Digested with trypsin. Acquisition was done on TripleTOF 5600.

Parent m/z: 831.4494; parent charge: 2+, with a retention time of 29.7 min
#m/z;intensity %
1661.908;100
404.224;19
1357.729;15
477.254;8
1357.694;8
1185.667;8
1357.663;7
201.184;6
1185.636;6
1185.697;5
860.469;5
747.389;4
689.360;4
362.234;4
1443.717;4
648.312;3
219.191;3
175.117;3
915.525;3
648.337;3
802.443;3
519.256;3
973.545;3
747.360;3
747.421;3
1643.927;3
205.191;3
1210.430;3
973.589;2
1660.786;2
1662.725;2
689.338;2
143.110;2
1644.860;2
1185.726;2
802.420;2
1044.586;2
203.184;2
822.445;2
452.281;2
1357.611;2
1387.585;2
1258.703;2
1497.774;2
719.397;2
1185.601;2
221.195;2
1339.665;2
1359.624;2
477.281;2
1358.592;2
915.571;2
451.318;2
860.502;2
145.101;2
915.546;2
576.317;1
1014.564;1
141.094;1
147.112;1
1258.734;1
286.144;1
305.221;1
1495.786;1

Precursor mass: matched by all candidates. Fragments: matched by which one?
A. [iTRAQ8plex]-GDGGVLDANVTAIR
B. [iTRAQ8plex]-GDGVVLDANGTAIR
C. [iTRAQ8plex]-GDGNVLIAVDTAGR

It's C: [iTRAQ8plex]-GDGNVLIAVDTAGR. Matched b and y ions: 4 for A, 4 for B and 15 for C.

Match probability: 90%
Assigned peaks: {"y1": 175.117, "b1": 362.234, "y4": 404.224, "b2": 477.254, "y5": 519.256, "b4": 648.337, "y7": 689.360, "a5": 719.397, "b5": 747.389, "y8": 802.443, "parent-18^2": 822.445, "b6": 860.469, "y9": 915.525, "b7": 973.545, "b8": 1044.586, "y12": 1185.667, "b10": 1258.703, "parent": 1661.908}